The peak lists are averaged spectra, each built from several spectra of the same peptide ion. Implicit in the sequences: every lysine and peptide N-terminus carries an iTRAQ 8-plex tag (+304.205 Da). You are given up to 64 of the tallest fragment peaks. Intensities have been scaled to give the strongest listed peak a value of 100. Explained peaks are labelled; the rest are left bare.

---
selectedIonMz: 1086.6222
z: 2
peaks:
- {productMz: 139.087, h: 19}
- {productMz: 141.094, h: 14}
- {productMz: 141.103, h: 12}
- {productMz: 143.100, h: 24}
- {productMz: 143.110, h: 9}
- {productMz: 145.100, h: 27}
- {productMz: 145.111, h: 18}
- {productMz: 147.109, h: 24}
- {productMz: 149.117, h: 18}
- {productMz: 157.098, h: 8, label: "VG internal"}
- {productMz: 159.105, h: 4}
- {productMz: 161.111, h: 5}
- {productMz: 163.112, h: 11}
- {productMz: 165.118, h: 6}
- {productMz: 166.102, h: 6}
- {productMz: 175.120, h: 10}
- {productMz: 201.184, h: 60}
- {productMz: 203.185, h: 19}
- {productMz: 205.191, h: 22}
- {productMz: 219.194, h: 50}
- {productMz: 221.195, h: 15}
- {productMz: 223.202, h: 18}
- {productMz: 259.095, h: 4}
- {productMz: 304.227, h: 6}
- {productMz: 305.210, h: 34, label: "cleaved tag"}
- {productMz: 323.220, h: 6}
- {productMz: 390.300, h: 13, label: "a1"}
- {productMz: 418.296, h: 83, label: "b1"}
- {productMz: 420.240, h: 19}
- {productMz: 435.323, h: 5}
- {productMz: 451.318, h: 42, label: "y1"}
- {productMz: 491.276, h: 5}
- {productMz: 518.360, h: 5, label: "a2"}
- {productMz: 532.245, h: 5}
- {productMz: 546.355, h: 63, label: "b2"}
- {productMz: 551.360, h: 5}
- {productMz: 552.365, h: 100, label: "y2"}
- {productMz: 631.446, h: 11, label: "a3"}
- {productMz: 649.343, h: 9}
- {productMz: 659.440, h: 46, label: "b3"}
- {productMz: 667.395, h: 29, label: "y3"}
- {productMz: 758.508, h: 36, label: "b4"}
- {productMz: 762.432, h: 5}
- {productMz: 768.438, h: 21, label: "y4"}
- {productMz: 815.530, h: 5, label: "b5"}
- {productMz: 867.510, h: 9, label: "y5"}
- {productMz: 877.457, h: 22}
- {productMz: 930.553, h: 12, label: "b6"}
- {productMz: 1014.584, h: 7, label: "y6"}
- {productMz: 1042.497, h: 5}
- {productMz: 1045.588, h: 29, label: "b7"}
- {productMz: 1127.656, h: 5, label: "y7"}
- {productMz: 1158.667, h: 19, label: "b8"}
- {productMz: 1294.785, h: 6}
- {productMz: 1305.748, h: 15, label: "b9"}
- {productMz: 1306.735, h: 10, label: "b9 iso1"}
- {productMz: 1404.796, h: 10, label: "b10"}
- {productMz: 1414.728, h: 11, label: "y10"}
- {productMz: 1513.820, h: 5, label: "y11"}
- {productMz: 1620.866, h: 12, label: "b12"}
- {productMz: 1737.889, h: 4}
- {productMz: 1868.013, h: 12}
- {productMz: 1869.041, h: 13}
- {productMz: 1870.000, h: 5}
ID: IQLVGDDLFVTN[Deamidated]TK
Probability correct: 99%
Next best: nothing close
Molecular formula: C84[13C]14H162N22[15N]2O30
Cleavages seen: 13 of 13
Organism: Escherichia coli

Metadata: Sample from Escherichia coli. Fragmentation | HCD.